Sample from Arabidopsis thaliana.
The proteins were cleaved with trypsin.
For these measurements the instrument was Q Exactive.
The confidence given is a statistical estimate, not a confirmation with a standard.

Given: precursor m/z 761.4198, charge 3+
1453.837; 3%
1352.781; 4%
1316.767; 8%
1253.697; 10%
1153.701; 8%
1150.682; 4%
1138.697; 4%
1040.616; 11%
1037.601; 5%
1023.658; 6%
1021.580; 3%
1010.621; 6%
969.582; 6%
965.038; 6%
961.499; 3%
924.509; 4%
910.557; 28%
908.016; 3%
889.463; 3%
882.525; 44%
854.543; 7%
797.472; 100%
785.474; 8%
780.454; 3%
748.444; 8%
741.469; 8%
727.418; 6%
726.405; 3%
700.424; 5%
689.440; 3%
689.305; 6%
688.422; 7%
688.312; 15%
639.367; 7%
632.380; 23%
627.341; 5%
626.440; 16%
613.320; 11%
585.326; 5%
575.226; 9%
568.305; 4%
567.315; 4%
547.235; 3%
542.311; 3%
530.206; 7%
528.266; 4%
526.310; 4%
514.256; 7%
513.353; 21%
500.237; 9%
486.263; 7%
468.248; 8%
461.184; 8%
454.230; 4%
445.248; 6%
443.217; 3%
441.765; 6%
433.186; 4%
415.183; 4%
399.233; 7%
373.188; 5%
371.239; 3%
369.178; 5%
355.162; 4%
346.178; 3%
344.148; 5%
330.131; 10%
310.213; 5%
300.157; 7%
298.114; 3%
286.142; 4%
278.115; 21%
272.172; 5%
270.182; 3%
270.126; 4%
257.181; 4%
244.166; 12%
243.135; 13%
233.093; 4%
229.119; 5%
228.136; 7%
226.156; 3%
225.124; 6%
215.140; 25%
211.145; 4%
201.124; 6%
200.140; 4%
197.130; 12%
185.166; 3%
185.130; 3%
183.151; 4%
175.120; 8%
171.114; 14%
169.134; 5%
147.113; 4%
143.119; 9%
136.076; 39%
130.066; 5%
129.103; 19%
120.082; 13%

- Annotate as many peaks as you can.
  y1 +K = 147.113 | y2 +P = 244.166 | y6 = 688.422 | y7 +P = 785.474 | y8 +P = 882.525 | y8++ = 441.765 | y9 +K = 1010.621 | y14++ = 748.444 | b2 +(-17.03)-QW = 298.114 | b3 +Y = 461.184 | b4 +N = 575.226 | b5 +L = 688.312 | y1-H2O = 129.103 | y2-H2O = 226.156 | a2 = 270.126 | a3 = 433.186 | a4 = 547.235 | VAD internal = 286.142 | ADL internal = 300.157 | PPPLH internal = 542.311 | PPPPLH internal = 639.367 | Y immonium = 136.076

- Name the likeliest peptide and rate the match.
  1) (-17.03)-QWYNLVADLSVKPPPPLHPK, secure

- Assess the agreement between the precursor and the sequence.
  The calculated m/z comes out at 761.4159, for an error of +5.1 ppm.

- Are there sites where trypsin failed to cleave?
  None present.

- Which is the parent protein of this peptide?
  tryptophan synthase (AXX17_At5g35860, A0A178UFQ0), residues 70 to 89; the same sequence is also encoded elsewhere (other genes: 4).

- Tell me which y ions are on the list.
  y1, y2, y6, y7, y8, y9 and y14.